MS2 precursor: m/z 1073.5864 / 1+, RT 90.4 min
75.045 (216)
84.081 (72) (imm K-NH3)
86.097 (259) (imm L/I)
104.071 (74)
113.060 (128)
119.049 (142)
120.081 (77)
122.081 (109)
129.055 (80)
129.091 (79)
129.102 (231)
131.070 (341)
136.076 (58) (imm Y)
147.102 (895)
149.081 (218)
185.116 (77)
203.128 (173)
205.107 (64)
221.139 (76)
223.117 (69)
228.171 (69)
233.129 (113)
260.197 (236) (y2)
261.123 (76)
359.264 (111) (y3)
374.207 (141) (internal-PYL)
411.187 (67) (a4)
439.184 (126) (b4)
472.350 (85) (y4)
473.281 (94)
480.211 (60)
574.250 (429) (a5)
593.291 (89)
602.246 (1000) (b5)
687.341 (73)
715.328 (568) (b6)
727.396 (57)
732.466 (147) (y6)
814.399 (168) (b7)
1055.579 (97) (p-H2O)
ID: [Gln->pyro-Glu]-QETPYLVKL
Confidence in the match: 98%
PTMs: cyclisation to pyroglutamate on the N-terminus
Monoisotopic mass: 1072.5805 Da
Mass error: -1.2 ppm
Bond coverage: 5 of 8
From protein: Segment polarity protein dishevelled homolog DVL-3 (DVL3, Q92997)
Species: Homo sapiens
Observed mass: 1072.579 Da
Residues the ladder does not order: Q1-T3, K8-L9

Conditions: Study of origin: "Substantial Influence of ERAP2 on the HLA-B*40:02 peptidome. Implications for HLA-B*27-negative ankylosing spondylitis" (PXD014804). The analysed material came from Homo sapiens. Recorded for this sample: strain: HMy2.C1R transfected with HLA-B*40:02; material: B lymphoblastoid cells; extract: HLA class I-bound peptides (W6/32 immunoaffinity, acid elution). Undigested sample; no protease applied. Acquisition details: instrument Q Exactive, fragmentation HCD.